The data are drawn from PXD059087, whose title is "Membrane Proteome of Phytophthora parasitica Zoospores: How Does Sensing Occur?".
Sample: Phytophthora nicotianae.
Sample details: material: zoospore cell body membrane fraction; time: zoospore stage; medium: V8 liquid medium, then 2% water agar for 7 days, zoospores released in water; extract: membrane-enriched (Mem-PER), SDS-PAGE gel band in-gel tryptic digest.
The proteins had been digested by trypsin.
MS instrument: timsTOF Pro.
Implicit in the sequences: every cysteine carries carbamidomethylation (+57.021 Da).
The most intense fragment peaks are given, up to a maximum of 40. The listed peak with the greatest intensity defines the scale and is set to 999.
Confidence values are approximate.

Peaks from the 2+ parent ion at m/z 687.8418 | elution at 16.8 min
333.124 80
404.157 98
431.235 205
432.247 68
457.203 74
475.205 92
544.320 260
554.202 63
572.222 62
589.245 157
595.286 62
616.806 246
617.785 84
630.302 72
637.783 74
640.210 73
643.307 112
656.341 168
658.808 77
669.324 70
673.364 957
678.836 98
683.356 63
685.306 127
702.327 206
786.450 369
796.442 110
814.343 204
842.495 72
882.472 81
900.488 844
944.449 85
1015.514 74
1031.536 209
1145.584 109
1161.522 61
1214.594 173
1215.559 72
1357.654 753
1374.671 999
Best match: AASNMNLEIQQR
Confidence in the match: 0.99
PTMs: none
Chemical formula: C55H95N19O20S
Calculated mass: 1373.6721 Da
Bonds covered: 8 of 11
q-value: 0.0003
Peak identities: 431.235 -> y3, 544.320 -> y4, 673.364 -> y5, 786.450 -> y6, 900.488 -> y7, 1031.536 -> y8, 1145.584 -> y9, 616.806 -> y10++, 475.205 -> b5, 589.245 -> b6, 702.327 -> b7, 944.449 -> b9, 656.341 -> y5-NH3, 882.472 -> y7-H2O, 1214.594 -> y10-H2O, 1215.559 -> y10-NH3, 643.307 -> y11-H2O++, 572.222 -> b6-NH3, 685.306 -> b7-NH3, 814.343 -> b8-NH3, 678.836 -> prec-H2O++, 333.124 -> int. SNM